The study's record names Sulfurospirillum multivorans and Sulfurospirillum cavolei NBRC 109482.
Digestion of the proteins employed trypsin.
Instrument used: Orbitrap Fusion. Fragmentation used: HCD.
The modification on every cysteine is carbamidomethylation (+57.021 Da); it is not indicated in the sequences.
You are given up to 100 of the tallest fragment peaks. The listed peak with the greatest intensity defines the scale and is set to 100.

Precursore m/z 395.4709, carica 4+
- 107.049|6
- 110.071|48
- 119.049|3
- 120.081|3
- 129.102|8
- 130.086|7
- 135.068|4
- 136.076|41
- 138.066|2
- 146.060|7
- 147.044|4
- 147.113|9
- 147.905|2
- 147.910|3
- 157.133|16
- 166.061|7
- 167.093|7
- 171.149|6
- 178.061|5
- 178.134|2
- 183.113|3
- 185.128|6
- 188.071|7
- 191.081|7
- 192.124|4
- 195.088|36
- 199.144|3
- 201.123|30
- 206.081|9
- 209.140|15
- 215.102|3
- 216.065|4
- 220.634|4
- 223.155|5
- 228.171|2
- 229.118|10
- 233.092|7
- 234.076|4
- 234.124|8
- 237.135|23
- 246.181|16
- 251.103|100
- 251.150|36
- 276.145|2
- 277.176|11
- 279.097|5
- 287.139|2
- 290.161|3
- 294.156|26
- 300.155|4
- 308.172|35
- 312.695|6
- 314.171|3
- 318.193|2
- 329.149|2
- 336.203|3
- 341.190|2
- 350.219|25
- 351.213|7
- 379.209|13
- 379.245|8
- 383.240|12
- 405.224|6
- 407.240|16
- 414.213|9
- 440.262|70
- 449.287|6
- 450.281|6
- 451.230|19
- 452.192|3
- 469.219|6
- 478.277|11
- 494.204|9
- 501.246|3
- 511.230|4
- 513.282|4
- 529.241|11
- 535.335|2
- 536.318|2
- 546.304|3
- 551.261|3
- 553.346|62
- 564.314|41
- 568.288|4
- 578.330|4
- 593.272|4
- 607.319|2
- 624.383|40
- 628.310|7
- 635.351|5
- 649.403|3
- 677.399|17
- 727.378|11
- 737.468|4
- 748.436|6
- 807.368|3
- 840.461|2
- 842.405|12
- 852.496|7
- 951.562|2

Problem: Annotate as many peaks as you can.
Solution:
147.113  y1 +K
246.181  y2 +V
383.240  y3 +H
192.124  y3(2+)
440.262  y4 +G
220.634  y4(2+)
553.346  y5 +L
277.176  y5(2+)
624.383  y6 +A
312.695  y6(2+)
737.468  y7 +L
852.496  y8 +D
951.562  y9 +V
279.097  b2 +DY
529.241  b4 +LH
628.310  b5 +V
727.378  b6 +V
842.405  b7 +D
129.102  y1-H2O
130.086  y1-NH3
228.171  y2-H2O
536.318  y5-NH3
511.230  b4-H2O
251.103  a2
501.246  a4
157.133  int(LA-CO)
167.093  int(GH-CO)
171.149  int(VV-CO)
185.128  int(LA)
195.088  int(GH)
199.144  int(VV)
201.123  int(DL-CO)
209.140  int(HV-CO)
215.102  int(VD)
223.155  int(LH-CO)
229.118  int(DL)
237.135  int(HV)
251.150  int(LH)
294.156  int(GHV)
300.155  int(DLA)
308.172  int(LGH)
314.171  int(VVD)
336.203  int(HVV)
350.219  int(LHV)
379.209  int(ALGH)
407.240  int(LGHV)
414.213  int(YLH)
449.287  int(LHVV)
451.230  int(HVVD)
513.282  int(YLHV)
110.071  imm. H
136.076  imm. Y

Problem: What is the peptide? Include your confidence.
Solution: DYLHVVDLALGHVK (confident)

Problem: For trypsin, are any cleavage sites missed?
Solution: Zero.

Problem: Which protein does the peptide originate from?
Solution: UDP-glucose 4-epimerase (galE, A0AA86DYZ4, Sulfurospirillum multivorans), residues 229 to 242.

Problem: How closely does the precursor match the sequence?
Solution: The error is -1.3 ppm, given a calculated m/z of 395.4714.

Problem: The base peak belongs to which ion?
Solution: It is a2 at m/z 251.103: the first 2 residues (DY), charge 1+, minus CO.